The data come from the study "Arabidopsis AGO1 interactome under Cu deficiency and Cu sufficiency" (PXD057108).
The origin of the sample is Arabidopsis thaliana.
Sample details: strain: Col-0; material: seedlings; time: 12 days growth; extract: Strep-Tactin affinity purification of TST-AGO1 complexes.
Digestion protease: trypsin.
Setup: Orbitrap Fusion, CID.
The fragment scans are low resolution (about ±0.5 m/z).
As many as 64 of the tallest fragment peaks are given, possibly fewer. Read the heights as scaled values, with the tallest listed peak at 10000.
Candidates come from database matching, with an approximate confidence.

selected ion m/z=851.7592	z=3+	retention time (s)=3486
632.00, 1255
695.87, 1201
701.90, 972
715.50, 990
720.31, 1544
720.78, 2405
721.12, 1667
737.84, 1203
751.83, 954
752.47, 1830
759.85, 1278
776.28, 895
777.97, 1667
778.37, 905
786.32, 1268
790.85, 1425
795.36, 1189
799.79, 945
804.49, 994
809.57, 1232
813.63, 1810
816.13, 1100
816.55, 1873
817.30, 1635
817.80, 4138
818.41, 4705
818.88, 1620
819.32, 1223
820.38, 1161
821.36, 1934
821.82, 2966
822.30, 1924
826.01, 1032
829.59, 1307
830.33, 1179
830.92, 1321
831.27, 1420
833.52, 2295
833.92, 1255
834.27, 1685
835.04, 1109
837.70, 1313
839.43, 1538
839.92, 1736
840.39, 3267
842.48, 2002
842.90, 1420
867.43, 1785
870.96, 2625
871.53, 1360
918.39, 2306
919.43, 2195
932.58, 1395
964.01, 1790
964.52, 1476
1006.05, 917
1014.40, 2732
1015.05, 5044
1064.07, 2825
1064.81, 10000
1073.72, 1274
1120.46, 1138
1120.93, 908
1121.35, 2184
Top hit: GAGQIVTWVSDPM(ox)HGNTIMAPGGLK (favoured, 65%) / GAGQIVTWVSDPMHGNTIM(ox)APGGLK (outside chance, 25%)
Too few site-determining ions to place the modification firmly.
Measured neutral mass: 2552.256 Da
Fragment matches (top candidate): 786.32 = y_8, 777.97 = y_15++, 821.36 = y_16++, 870.96 = y_17++, 964.01 = y_18++, 1064.07 = y_20++, 833.92 = b_16++